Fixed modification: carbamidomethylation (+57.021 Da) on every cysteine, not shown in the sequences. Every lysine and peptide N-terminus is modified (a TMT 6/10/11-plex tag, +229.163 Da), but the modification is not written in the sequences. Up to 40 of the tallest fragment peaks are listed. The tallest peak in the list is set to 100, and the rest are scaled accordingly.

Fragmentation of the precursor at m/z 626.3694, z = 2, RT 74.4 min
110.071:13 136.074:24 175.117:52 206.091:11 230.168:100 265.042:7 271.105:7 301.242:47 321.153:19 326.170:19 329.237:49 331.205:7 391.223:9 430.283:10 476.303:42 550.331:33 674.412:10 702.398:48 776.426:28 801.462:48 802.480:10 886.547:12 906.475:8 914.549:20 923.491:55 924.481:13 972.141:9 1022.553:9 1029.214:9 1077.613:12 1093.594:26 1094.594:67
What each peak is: y1 175.12 | y4 550.33 | y6 776.43 | y7 923.49 | b1 329.24 | b2 476.30 | b4 702.40 | b5 801.46 | b6 914.55 | b7 1077.61 | y2-NH3 321.15 | a1 301.24 | internal PEV 326.17 | imm. Y 136.07 | intact tag 230.17
ID: VFPEVLYR
Confidence: 0.99
Mods: only the fixed ones
Chemical formula: C58[13C]4H95N12[15N]O14
Precursor error: +1.3 ppm
Intensity explained: 72%
Bonds covered: 6 of 7
Source protein: Leucine-rich repeat-containing protein 40 (Lrrc40, Q9CRC8)
Taxon: Mus musculus
Order not shown by the fragments: P3-E4

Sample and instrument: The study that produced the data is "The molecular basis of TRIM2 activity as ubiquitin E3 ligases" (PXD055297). Organisms in this study: Homo sapiens and Mus musculus. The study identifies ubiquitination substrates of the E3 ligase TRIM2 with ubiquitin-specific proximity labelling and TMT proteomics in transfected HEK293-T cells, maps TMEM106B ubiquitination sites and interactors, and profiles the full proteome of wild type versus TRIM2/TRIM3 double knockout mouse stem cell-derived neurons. Proteolysis: trypsin. Fragmentation = HCD.